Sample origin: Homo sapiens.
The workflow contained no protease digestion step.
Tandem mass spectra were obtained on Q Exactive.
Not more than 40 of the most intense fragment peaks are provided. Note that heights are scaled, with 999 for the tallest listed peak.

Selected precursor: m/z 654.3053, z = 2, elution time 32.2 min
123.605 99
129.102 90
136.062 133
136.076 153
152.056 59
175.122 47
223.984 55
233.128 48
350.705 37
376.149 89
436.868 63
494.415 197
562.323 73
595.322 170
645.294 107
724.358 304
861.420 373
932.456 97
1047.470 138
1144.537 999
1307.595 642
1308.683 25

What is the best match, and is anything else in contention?
1) YPDAHEGRLSY (0.99)

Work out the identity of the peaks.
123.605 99 ?
129.102 90 ?
136.062 133 ?
136.076 153 imm. Y
152.056 59 ?
175.122 47 ?
223.984 55 ?
233.128 48 a2
350.705 37 ?
376.149 89 b3
436.868 63 ?
494.415 197 ?
562.323 73 ?
595.322 170 y5
645.294 107 parent-H2O^2+
724.358 304 y6
861.420 373 y7
932.456 97 y8
1047.470 138 ?
1144.537 999 y10
1307.595 642 parent
1308.683 25 ?

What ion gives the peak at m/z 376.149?
m/z 376.149 is due to b3, that is, the first 3 residues (YPD), charge 1+.

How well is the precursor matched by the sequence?
Calculated m/z 654.3044 implies an error of +1.4 ppm.